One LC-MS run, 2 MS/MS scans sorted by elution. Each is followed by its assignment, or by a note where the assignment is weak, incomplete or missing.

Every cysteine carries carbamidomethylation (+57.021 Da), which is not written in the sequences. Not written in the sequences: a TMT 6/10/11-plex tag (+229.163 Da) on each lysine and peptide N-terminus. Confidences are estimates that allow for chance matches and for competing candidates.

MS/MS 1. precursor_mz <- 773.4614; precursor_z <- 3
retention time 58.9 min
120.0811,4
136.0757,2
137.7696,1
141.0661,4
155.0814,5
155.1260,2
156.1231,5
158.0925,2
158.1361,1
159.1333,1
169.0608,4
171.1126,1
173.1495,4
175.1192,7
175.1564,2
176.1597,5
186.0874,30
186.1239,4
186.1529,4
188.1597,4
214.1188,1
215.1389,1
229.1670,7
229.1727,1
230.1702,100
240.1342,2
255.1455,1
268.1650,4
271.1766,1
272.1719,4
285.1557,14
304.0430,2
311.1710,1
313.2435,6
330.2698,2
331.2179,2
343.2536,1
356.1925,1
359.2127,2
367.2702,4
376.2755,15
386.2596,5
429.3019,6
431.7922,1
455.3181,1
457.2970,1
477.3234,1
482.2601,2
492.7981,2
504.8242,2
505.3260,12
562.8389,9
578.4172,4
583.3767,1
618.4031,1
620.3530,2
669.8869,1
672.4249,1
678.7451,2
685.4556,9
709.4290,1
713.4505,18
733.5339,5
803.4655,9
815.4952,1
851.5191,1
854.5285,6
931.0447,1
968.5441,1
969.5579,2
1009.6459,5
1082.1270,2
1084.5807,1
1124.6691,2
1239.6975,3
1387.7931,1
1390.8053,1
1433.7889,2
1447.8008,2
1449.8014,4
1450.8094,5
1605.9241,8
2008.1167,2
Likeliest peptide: unknown

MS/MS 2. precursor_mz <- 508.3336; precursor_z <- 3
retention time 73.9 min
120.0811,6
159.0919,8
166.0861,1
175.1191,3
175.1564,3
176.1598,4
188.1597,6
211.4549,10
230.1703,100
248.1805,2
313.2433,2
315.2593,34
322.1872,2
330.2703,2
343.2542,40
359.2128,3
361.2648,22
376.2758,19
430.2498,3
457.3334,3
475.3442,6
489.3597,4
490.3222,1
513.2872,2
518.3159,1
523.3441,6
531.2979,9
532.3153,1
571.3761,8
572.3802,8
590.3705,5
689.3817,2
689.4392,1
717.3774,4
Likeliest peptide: unknown

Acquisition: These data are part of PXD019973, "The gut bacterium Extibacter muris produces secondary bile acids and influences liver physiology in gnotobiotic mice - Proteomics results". Derived from Mus musculus. Liver lysed in urea/CHAPS buffer, desalted, TMT-10-plex labelled; nano-UPLC (C18, 150 min gradient) on Q Exactive HF; search against mouse UniProt in ProteomeDiscoverer 2.2. Recorded for this sample: material: liver. Digestion was done with trypsin. The data come from Q Exactive HF.